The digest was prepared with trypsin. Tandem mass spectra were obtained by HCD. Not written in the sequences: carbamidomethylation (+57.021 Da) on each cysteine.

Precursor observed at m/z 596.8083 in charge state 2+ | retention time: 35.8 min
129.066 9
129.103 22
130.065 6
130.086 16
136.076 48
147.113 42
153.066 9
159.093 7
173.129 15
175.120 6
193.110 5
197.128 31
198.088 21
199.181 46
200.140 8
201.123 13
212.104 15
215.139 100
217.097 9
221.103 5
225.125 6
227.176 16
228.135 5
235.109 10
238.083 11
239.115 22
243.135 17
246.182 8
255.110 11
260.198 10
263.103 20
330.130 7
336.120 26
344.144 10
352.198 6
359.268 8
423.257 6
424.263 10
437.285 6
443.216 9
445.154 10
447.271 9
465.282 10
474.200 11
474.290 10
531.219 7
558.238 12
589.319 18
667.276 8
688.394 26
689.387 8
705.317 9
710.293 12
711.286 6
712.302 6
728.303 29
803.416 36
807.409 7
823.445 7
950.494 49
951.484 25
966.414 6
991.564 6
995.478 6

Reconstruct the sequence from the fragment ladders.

Precursor (2+) at m/z 596.8083: neutral mass 1191.602 Da.

Beginning at water plus a proton (19.018), read the y ions from the C-terminus:
y1 147.113: +128.095 = K
y2 246.182: +99.069 = V
y3 359.268: +113.086 = L/I
y4 474.290: +115.022 = D
y5 589.319: +115.029 = D
y6 688.394: +99.075 = V
y7 803.416: +115.022 = D
y8 950.494: +147.078 = F
Going from the last y ion to the whole peptide (MH+): 242.12 = a gap that may be E + L/I, or N + Q (this step gives no order)

The steps fix <gap 242.12>FDVDDLVK, where a mass stands for residues that they leave open. L stands for leucine or isoleucine, which have the same mass.

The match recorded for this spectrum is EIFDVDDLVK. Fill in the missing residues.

242.12 = EI (calculated 242.127)
The peptide's calculated mass is 1191.602 Da.

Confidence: confident, 99%
Fragment ions: y1-H2O 129.103; y1-NH3 130.086; y1 147.113; a2 215.139; b2-H2O 225.125; b2 243.135; y2 246.182; internal-DVD 330.130; internal-DDL 344.144; y3 359.268; internal-VDDL 443.216; y4 474.290; y5 589.319; y6 688.394; y7 803.416; y8 950.494